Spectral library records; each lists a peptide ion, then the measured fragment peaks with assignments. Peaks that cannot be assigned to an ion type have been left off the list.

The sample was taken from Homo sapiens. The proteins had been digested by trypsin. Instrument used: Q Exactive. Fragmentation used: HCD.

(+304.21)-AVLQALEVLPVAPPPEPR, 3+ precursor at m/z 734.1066
> [101.0714,159] (imm. Q)
> [102.0555,60] (imm. E)
> [141.1024,30] (internal-AP-CO)
> [157.1337,83] (internal-AL-CO)
> [158.0926,64] (y1-NH3)
> [167.1181,48] (internal-PP-CO)
> [169.0974,33] (internal-AP)
> [169.1337,266] (internal-PV-CO)
> [175.1192,144] (y1)
> [185.1287,120] (internal-AL)
> [195.1131,73] (internal-PP)
> [197.1287,199] (internal-PV)
> [200.1031,33] (internal-QA)
> [211.1441,33] (internal-LP)
> [215.1393,30] (internal-LE-CO)
> [227.1027,31] (internal-PE)
> [242.1502,109] (internal-LQ)
> [243.1343,171] (internal-LE)
> [255.1452,95] (y2-NH3)
> [268.1657,129] (internal-PVA)
> [272.1719,488] (y2)
> [296.1613,27] (internal-ALE-H2O)
> [298.1634,52] (y5(2+))
> [305.2143,56] (intact tag)
> [314.1712,65] (internal-ALE)
> [324.1555,64] (internal-PPE)
> [346.6902,68] (y6(2+))
> [348.2569,27] (a1)
> [365.2190,37] (internal-PVAP)
> [376.2518,207] (b1)
> [421.2081,103] (internal-PPPE)
> [447.3257,45] (a2)
> [475.3204,623] (b2)
> [481.2413,32] (y4-NH3)
> [498.2676,71] (y4)
> [578.2936,112] (y5-NH3)
> [588.4045,489] (b3)
> [595.3208,141] (y5)
> [675.3472,152] (y6-NH3)
> [688.4670,31] (a4)
> [692.3731,555] (y6)
> [716.4632,442] (b4)
> [759.5074,27] (a5)
> [763.4102,188] (y7)
> [770.4745,35] (b5-NH3)
> [787.5003,785] (b5)
> [862.4788,66] (y8)
> [900.5851,109] (b6)
> [959.5319,999] (y9)
> [1029.6271,211] (b7)
> [1072.6163,77] (y10)
> [1128.6956,49] (b8)
> [1171.6814,26] (y11)
ID confidence: near certain

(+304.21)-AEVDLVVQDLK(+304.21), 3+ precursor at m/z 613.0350
> [101.0713,30] (imm. Q)
> [171.1490,27] (internal-VV-CO)
> [199.1436,11] (internal-VV)
> [201.1233,25] (internal-EV-CO)
> [211.1077,20] (internal-EV-H2O)
> [215.1027,35] (internal-VD)
> [228.1342,51] (internal-VQ)
> [229.1180,11] (internal-EV)
> [244.0927,62] (internal-QD)
> [305.2140,56] (intact tag)
> [343.1611,58] (internal-VQD)
> [348.2571,15] (a1)
> [376.2513,87] (b1)
> [395.2434,26] (y4-H2O(2+))
> [451.3197,373] (y1)
> [477.3001,15] (a2)
> [505.2938,190] (b2)
> [564.4037,180] (y2)
> [576.3690,19] (a3)
> [604.3625,87] (b3)
> [679.4303,156] (y3)
> [719.3889,999] (b4)
> [789.4766,24] (y4-H2O)
> [790.4624,57] (y4-NH3)
> [804.4781,53] (a5)
> [807.4890,60] (y4)
> [832.4728,477] (b5)
> [903.5461,17] (a6)
> [906.5577,34] (y5)
> [931.5413,110] (b6)
ID confidence: near certain

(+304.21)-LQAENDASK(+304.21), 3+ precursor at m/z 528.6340
> [101.0713,148] (imm. Q)
> [102.0553,327] (imm. E)
> [141.0658,25] (internal-AS-H2O)
> [159.0764,94] (internal-AS)
> [173.0918,81] (internal-AE-CO)
> [183.0763,46] (internal-AE-H2O)
> [187.0713,23] (internal-DA)
> [201.0870,152] (internal-AE)
> [202.0822,46] (internal-ND-CO)
> [226.0821,122] (internal-EN-H2O)
> [230.0770,142] (internal-ND)
> [244.0928,26] (internal-EN)
> [269.6791,20] (y2(2+))
> [301.1139,32] (internal-NDA)
> [305.2139,353] (intact tag)
> [341.1092,68] (internal-END-H2O)
> [359.1197,24] (internal-END)
> [390.3034,235] (a1)
> [418.2982,999] (b1)
> [451.3196,546] (y1)
> [518.3621,95] (a2)
> [520.3416,31] (y2-H2O)
> [538.3517,768] (y2)
> [546.3568,981] (b2)
> [589.3989,108] (a3)
> [591.3790,27] (y3-H2O)
> [600.3669,105] (b3-NH3)
> [609.3881,195] (y3)
> [617.3939,542] (b3)
> [718.4408,59] (a4)
> [724.4149,72] (y4)
> [729.4102,21] (b4-NH3)
> [746.4360,241] (b4)
> [838.4579,23] (y5)
> [860.4783,19] (b5)
> [958.4750,31] (b6-NH3)
> [975.5079,34] (b6)
ID confidence: near certain